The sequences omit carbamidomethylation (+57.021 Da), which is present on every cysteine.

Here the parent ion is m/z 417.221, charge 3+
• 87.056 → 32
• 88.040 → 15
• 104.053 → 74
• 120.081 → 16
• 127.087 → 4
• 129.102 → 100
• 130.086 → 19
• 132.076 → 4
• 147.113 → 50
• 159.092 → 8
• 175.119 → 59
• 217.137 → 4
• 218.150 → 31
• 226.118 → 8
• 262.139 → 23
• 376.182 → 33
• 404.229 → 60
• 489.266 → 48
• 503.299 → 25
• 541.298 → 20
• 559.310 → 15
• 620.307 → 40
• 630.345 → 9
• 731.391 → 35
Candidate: KTIDTAMLNDK [almost certain, 99%]
Mods: none
Molecular formula: C52H92N14O19S
Monoisotopic mass: 1248.6384 Da
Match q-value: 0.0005
Precursor neutral mass: 1248.641 Da
Fragment annotation:
87.056  immonium N
88.040  immonium D
104.053  immonium M
129.102  y_1-H2O
130.086  y_1-NH3
147.113  y_1
262.139  y_2
376.182  y_3
489.266  y_4
541.298  b_5-H2O
559.310  b_5
620.307  y_5
630.345  b_6

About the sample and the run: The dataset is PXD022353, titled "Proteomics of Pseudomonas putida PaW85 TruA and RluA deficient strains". organism=Pseudomonas putida KT2440. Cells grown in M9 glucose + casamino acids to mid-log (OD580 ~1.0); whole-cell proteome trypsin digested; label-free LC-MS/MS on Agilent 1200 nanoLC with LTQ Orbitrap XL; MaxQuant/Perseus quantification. Sample conditions: strain: PaW85 (KT2440 isogenic); material: whole cells; genotype: truA deletion; medium: M9 glucose + casamino acids; time: mid-log phase. Proteins were subjected to digestion with trypsin. Source instrument: LTQ Orbitrap XL.